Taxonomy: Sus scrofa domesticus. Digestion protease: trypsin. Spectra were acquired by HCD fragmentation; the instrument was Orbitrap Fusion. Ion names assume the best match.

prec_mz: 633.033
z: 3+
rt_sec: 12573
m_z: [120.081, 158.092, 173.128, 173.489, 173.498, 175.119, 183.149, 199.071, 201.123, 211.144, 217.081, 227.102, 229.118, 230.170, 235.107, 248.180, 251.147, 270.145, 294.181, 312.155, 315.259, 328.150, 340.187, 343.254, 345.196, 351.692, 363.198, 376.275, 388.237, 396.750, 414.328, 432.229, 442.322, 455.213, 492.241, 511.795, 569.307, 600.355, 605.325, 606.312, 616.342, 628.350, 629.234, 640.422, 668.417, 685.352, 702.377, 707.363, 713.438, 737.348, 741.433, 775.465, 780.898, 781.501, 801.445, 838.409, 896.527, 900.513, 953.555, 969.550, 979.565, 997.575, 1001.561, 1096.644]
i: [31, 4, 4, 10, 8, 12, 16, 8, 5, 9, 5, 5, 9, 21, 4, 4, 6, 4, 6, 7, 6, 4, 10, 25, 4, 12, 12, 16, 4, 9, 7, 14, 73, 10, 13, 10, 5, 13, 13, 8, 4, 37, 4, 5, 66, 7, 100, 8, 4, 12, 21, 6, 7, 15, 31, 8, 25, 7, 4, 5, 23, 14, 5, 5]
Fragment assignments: 175.12 -> y1; 363.20 -> y3; 492.24 -> y4; 605.33 -> y5; 702.38 -> y6; 351.69 -> y6(2+); 801.45 -> y7; 900.51 -> y8; 1001.56 -> y9; 343.25 -> b1; 442.32 -> b2; 668.42 -> b4; 781.50 -> b5; 896.53 -> b6; 997.58 -> b7; 1096.64 -> b8; 158.09 -> y1-NH3; 685.35 -> y6-NH3; 979.57 -> b7-H2O; 315.26 -> a1; 414.33 -> a2; 640.42 -> a4; 173.13 -> int(TV-CO); 183.15 -> int(PL-CO); 199.07 -> int(DT-H2O); 201.12 -> int(TV); 211.14 -> int(PL); 217.08 -> int(DT); 227.10 -> int(PE); 229.12 -> int(LD); 340.19 -> int(PEL); 455.21 -> int(PELD); 230.17 -> whole tag
Best candidate: [TMT6plex]-LVPELDTVVPLESTR 99%
Formula: C82[13C]4H146N19[15N]O27 | Monoisotopic mass: 1896.0771 Da | Intensity explained: 67% | Stretches of unproven order: P3-E4, S13-T14